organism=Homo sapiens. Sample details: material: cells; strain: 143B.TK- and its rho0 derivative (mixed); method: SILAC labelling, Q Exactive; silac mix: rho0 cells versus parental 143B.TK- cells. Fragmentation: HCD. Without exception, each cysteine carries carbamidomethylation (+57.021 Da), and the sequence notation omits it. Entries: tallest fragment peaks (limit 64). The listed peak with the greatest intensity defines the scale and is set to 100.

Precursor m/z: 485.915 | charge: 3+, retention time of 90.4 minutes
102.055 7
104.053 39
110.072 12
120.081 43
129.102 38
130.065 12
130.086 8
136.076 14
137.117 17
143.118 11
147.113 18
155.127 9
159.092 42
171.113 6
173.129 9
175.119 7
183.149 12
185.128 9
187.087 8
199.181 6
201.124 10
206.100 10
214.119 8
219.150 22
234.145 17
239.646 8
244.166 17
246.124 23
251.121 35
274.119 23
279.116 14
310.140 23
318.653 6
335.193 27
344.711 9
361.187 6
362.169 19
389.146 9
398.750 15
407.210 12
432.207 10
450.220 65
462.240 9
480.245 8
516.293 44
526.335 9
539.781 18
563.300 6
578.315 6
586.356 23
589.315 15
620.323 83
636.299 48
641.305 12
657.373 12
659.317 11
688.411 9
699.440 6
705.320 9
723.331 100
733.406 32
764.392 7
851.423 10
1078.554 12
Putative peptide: KMFVGGLSWDTSK [very high, 99%]
Molecular formula: C66H102N16O19S | Calculated monoisotopic mass: 1454.7228 Da | Intensity explained: 63% | Bond coverage: 9 of 12 | Protein: Heterogeneous nuclear ribonucleoprotein A/B (HNRNPAB, Q99729) | Location: 70-82 | Order taken from the database: K1-F3, V4-G5
Fragment matches:
Imm-M: 104.053
Imm-F: 120.081
y1-H2O: 129.102
y1-NH3: 130.086
int(GL-CO): 143.118
y1: 147.113
int(GL): 171.113
int(LS-CO): 173.129
int(LS): 201.124
int(VGG): 214.119
y2: 234.145
int(SW-CO): 246.124
int(MF-CO): 251.121
int(SW): 274.119
int(MF): 279.116
y5-NH3²⁺: 310.140
y5²⁺: 318.653
y3: 335.193
int(FVGG): 361.187
y6²⁺: 362.169
int(SWD): 389.146
b3: 407.210
y4-H2O: 432.207
y4: 450.220
b5: 563.300
b6: 620.323
y5: 636.299
y6-H2O: 705.320
y6: 723.331
b7: 733.406